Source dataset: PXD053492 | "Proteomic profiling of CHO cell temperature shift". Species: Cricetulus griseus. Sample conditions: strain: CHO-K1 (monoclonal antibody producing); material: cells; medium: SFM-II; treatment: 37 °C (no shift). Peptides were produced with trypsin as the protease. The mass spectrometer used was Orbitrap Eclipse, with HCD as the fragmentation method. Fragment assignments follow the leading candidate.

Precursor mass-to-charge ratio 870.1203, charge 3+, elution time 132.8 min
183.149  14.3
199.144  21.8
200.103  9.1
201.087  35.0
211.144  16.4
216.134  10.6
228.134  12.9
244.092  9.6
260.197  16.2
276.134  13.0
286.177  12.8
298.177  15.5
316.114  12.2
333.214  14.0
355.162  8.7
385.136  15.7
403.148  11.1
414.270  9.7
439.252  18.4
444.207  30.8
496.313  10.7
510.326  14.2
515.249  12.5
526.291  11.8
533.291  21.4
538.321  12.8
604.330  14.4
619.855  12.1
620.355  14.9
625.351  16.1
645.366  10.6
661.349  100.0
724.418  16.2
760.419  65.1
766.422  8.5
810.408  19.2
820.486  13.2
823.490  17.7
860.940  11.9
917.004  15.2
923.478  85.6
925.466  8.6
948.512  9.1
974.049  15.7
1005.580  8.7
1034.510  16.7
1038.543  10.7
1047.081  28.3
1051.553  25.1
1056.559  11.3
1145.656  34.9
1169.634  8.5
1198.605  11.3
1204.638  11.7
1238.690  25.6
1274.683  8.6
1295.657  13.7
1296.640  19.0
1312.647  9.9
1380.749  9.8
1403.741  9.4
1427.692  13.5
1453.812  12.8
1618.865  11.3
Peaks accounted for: {"201.087": "b2", "316.114": "b3", "333.214": "y3", "385.136": "b4-H2O", "403.148": "b4", "414.270": "y4-H2O", "766.422": "y13++", "820.486": "y7", "917.004": "y16++", "1047.081": "y18++", "1145.656": "y10", "1403.741": "y12", "1618.865": "y14"}
Likeliest peptide: AEDSIFLTISKEEPDIFQLVSVK - 0.90
Theoretical neutral mass: 2607.3684 Da | Precursor neutral mass: 2607.339 Da | Stretches of unproven order: A1-E2, F6-L7, T8-I9, P14-I16, F17-V20, S21-K23
Probably mixed in: VVSPIIDVINMDNFQYVGASADLK, charge 3, m/z 870.12; its peaks: b2 199.144, y2 260.197, b3 286.177, b5 496.313, y5 533.291, y6 604.330, y7 661.349, y8 760.419, b8 823.490, y9 923.478, y11 1198.605, y12 1312.647